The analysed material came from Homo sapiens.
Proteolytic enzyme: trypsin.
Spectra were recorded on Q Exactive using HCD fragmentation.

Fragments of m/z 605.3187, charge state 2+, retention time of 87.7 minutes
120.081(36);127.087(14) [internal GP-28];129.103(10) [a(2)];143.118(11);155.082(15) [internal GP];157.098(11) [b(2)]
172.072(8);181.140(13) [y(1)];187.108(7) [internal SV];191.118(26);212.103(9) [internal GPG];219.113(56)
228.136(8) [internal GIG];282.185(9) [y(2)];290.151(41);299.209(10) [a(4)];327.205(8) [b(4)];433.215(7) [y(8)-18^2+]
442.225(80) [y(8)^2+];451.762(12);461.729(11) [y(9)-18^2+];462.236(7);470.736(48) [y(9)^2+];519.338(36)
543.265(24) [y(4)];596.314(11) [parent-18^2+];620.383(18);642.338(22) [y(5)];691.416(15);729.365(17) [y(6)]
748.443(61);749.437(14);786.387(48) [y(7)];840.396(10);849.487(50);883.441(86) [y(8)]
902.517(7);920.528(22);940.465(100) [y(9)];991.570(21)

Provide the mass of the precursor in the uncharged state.
(m/z − 1.00728) × 2 = 1208.623 Da.

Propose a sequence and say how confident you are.
VGIGPGSVC[Carbamidomethyl]TTR[Label:13C(6)], probability 0.90

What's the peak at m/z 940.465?
m/z 940.465 corresponds to y(9), i.e. the last 9 residues (GPGSVCTTR), charge 1+.

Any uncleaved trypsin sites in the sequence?
The peptide contains none.

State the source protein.
GMP reductase 2 (GMPR2, Q9P2T1), residues 178 to 189.